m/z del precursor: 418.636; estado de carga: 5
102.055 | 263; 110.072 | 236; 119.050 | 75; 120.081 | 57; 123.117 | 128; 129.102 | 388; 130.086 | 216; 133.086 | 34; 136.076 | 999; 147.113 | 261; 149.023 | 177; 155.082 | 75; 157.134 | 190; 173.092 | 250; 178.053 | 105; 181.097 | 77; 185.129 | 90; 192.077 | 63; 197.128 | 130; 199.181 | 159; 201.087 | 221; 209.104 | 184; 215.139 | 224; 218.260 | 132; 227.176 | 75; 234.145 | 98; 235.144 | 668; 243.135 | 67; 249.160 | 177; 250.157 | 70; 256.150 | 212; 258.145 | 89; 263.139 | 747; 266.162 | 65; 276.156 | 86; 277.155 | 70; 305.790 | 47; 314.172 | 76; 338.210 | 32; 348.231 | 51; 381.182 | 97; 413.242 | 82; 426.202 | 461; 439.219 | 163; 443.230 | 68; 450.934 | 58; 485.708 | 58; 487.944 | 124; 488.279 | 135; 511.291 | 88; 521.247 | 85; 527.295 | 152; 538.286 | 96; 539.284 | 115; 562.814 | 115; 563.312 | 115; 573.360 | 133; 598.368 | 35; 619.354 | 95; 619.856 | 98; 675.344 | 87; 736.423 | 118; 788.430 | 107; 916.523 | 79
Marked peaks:
Imm-Y: 136.076
b2: 263.139
a2: 235.144
b3: 426.202
y1-H2O: 129.102
Imm-E: 102.055
y1: 147.113
internal AE-CO: 173.092
Imm-H: 110.072
internal EL-CO: 215.139
internal AE: 201.087
y1-NH3: 130.086
internal IA-CO: 157.134
internal AH: 209.104
internal YI-CO: 249.160
y3: 439.219
internal LL-CO: 199.181
y8++: 527.295
b4: 539.284
y9++ isotope: 563.312
y9++: 562.814
y6: 788.430
y10++ isotope: 619.856
y4: 538.286
y10++: 619.354
internal IA: 185.129
y2-H2O: 258.145
a4: 511.291
y5: 675.344
y2: 276.156
y10+++: 413.242
y7: 916.523
internal IAE: 314.172
internal LL: 227.176
internal YI: 277.155
internal EL: 243.135
internal HK: 266.162
y11+++: 450.934
Top hit: YVYIAELLAHKIHVYEK
Match confidence: 0.99
Cleavages seen: 14 of 16 | Protein: Serum paraoxonase/arylesterase 1 (PON1, P27169) | Residues: 234-250 | Precursor neutral mass: 2088.144 Da | Residues whose order the peaks leave open: Y1-V2, A5-E6

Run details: Species of origin: Homo sapiens. Recorded for this sample: material: HDL from plasma; clinical group: healthy control (potential kidney donor). Proteins were cut into peptides with trypsin. Instrument of acquisition: Q Exactive.